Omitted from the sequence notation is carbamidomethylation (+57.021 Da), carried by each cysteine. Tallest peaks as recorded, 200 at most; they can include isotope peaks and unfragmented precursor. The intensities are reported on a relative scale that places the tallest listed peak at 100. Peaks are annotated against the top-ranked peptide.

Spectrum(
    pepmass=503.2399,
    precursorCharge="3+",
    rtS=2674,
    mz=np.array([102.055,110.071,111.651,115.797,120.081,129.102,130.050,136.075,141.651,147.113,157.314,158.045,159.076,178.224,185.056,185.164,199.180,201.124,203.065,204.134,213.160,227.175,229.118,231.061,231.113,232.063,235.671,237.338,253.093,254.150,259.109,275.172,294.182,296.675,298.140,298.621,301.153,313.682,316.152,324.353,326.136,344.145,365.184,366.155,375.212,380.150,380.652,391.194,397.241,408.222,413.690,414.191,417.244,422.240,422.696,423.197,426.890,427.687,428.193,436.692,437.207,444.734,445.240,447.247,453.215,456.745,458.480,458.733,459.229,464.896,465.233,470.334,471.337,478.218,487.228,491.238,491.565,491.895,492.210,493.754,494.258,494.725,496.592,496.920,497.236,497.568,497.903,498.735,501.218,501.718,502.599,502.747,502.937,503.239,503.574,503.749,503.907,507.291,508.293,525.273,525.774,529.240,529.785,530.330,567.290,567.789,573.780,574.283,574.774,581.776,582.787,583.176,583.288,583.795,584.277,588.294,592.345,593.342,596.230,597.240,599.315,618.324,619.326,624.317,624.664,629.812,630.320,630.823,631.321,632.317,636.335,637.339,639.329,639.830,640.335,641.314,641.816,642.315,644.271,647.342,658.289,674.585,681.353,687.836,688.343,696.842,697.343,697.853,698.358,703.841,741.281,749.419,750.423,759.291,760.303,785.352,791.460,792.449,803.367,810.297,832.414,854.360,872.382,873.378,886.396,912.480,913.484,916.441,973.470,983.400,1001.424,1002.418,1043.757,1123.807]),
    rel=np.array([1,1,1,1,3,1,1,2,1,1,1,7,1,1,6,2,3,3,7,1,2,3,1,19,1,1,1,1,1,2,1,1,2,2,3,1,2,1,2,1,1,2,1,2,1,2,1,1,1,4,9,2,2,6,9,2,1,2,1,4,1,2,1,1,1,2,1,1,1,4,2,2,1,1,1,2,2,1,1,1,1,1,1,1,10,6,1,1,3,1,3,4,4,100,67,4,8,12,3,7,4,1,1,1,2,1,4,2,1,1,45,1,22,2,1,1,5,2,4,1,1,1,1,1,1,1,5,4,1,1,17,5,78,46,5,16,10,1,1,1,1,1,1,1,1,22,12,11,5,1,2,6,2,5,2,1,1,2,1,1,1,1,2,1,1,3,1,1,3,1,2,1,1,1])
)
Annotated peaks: 503.239 [prec^3], 639.329 [y10^2], 503.574 [prec^3+i], 639.830 [y10^2+i], 582.787 [y9^2], 583.288 [y9^2+i], 696.842 [y11^2], 231.061 [b2], 636.335 [y5], 507.291 [y4], 697.343 [y11^2+i], 497.236 [prec-H2O^3], 503.907 [prec^3+2i], 203.065 [a2], 525.273 [y8^2], 497.568 [prec-H2O^3+i], 749.419 [y6], 637.339 [y5+i], 759.291 [b6], 630.320 [y10-H2O^2], 640.335 [y10^2+2i], 408.222 [y3], 436.692 [b7^2], 596.230 [b5], 525.774 [y8^2+i], 630.823 [y10-H2O^2+i], 573.780 [y9-H2O^2], 464.896 [y11^3], 120.081 [F immonium], 912.480 [y7], 201.124 [int DI-CO], 508.293 [y4+i], 501.218 [b8^2], 574.283 [y9-H2O^2+i], 872.382 [b7], 136.075 [Y immonium], 344.145 [b3], 465.233 [y11^3+i], 583.795 [y9^2+2i], 741.281 [b6-H2O], 456.745 [y7^2], 380.150 [b6^2], 1001.424 [b8], 254.150 [y4^2], 750.423 [y6+i], 294.182 [y2], 316.152 [a3], 427.687 [b7-H2O^2], 687.836 [y11-H2O^2], 501.718 [b8^2+i], 913.484 [y7+i], 232.063 [b2+i], 253.093 [int DH], 854.360 [b7-H2O], 391.194 [y3-NH3], 688.343 [y11-H2O^2+i], 497.903 [prec-H2O^3+2i], 147.113 [y1], 492.210 [b8-H2O^2], 380.652 [b6^2+i], 631.321 [y10-H2O^2+2i], 428.193 [b7-H2O^2+i], 298.621 [b5^2], 618.324 [y5-H2O], 873.378 [b7+i], 102.055 [E immonium], 375.212 [y6^2], 326.136 [b3-H2O], 229.118 [int DI], 529.240 [int IDHY], 129.102 [y1-H2O], 110.071 [H immonium]
Interpretation: DDIDHYLEVNFK
How sure: 0.99
Alternatives: none in contention
Modified residues: none
Chemical formula: C68H98N16O23
Intensity explained: 75%
Residues the ladder does not order: none

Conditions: Sample details: run type: standard. Dissociation method: HCD. Origin: chemical peptide synthesis.